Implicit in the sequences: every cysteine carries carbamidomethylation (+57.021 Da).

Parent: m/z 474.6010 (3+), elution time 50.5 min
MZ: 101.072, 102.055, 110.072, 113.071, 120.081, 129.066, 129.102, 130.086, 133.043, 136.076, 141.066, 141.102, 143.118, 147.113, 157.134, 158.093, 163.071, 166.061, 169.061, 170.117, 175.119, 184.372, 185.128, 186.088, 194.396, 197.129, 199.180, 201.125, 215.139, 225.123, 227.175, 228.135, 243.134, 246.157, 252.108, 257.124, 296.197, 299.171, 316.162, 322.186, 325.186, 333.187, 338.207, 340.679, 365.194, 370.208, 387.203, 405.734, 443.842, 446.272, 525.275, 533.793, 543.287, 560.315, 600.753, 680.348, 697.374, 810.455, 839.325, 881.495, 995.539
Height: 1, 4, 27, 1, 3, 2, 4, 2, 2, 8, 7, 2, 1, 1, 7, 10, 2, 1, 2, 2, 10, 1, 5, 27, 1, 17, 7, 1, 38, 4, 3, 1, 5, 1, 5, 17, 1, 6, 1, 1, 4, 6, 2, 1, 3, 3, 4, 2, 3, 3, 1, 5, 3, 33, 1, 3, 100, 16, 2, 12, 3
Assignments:
175.119	y1+ +R
246.157	y2+ +A
333.187	y3+ +S
446.272	y4+ +L
560.315	y5+ +N
697.374	y6+ +H
810.455	y7+ +I
405.734	y7++
881.495	y8+ +A
995.539	y9+ +N
533.793	y10++ +A
243.134	b2+ +EL
158.093	y1-NH3+
316.162	y3-NH3+
543.287	y5-NH3+
680.348	y6-NH3+
340.679	y6-NH3++
525.275	y10-NH3++
225.123	b2-H2O+
338.207	b3-H2O+
102.055	a1+
215.139	a2+
157.134	int IA-CO
185.128	int IA
186.088	int AN
199.180	int LI-CO
201.125	int LS
227.175	int LI
228.135	int NL
252.108	int HN
257.124	int ANA
299.171	int IAN
322.186	int AIH
365.194	int IHN
370.208	int IANA
110.072	immonium H
Likeliest peptide: ELIANAIHNLSAR (confidence 0.99)
Modified residues: none; Monoisotopic mass: 1420.7787 Da; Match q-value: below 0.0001; Protein: Fused response regulator of ato opeon, in two-component system with AtoS: response regulator sigma54 interaction protein (atoC, A0A0B7GZQ0); Residues whose order the peaks leave open: E1-L2

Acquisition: Sample conditions: material: cell pellet. Digestion enzyme: trypsin. The instrument in this experiment was Q Exactive.